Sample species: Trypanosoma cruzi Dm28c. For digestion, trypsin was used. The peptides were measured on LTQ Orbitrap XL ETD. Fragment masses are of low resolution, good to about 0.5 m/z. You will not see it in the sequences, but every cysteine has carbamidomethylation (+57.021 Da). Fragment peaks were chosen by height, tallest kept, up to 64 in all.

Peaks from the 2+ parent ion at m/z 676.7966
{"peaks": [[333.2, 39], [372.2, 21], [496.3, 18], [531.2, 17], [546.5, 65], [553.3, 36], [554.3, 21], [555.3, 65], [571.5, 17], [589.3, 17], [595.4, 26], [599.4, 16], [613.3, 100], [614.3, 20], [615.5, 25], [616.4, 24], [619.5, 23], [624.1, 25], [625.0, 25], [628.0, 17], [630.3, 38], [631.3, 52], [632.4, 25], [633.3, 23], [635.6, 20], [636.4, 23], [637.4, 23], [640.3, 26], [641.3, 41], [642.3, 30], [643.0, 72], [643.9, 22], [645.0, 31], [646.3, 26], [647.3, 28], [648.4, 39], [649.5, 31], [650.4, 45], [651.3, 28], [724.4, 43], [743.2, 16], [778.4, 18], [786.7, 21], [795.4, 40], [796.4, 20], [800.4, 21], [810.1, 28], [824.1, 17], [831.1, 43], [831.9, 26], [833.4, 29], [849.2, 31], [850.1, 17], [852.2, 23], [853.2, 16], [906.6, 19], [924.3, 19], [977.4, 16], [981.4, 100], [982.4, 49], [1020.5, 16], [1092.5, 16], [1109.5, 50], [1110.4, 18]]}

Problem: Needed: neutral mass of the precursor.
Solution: Evaluating 2 × (m/z − 1.00728) gives 1351.579 Da.

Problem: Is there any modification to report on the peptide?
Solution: No modifications to list.

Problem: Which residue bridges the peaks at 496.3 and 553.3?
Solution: The match is glycine (G): gap 57.0, residue mass 57.0.

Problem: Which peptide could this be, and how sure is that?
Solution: NEQGEQNGYWK
Confidence: 99%

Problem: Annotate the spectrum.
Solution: 333.2 is y2, 372.2 is b3, 496.3 is y3, 553.3 is y4, 555.3 is y9^2, 795.4 is y6, 796.4 is y6 iso1, 800.4 is b7, 924.3 is y7, 981.4 is y8, 982.4 is y8 iso1, 1020.5 is b9, 1092.5 is y9-NH3, 1109.5 is y9, 1110.4 is y9 iso1

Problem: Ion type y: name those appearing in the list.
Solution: y2, y3, y4, y6, y7, y8 and y9.

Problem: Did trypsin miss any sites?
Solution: None present.

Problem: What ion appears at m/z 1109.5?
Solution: Ion: y9. m/z: 1109.5. Corresponds to the last 9 residues (QGEQNGYWK), charge 1+.

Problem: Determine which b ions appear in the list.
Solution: b3, b7 and b9.